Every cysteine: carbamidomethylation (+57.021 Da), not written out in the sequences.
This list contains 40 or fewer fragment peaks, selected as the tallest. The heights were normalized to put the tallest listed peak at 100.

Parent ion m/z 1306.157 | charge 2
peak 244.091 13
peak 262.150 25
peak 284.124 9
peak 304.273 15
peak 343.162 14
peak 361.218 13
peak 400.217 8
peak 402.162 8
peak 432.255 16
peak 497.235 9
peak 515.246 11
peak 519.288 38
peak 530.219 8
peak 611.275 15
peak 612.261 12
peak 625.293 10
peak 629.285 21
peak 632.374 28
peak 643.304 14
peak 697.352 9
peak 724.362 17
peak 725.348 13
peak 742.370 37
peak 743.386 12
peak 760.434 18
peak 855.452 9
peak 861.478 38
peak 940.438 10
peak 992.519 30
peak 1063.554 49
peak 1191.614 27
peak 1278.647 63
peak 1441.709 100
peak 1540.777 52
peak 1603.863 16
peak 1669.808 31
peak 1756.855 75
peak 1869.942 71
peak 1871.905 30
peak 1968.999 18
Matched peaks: {"y2 +SR": 262.150, "y3 +V": 361.218, "y4 +A": 432.255, "y5 +S": 519.288, "y6 +L": 632.374, "y7 +Q": 760.434, "y8 +T": 861.478, "y9 +M": 992.519, "y10 +A": 1063.554, "y11 +Q": 1191.614, "y12 +S": 1278.647, "y13 +Y": 1441.709, "y14 +V": 1540.777, "y15 +E": 1669.808, "y16 +S": 1756.855, "y17 +L": 1869.942, "y18 +V": 1968.999, "b4": 400.217, "b5 +D": 515.246, "b6 +Q": 643.304, "b7 +V": 742.370, "b8 +L": 855.452, "b5-H2O": 497.235, "b6-H2O": 625.293, "b7-H2O": 724.362, "b7-NH3": 725.348, "int. QD": 244.091, "int. DQV": 343.162, "int. SAQD": 402.162}
Interpretation: ISAQDQVLSEVYSQAMTQLSAVSR [secure]
PTMs: none | Calculated mass: 2610.2959 Da | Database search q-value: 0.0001 | Source protein: Putative vacuolar atp synthase subunit e (TGGT1_305290, S7UI40) | Species: Toxoplasma gondii | Order not shown by the fragments: I1-Q4, S23-R24

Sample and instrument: Sample from Toxoplasma gondii GT1. Recorded for this sample: material: tachyzoites. Protease for the digest: trypsin. Spectra from Q Exactive.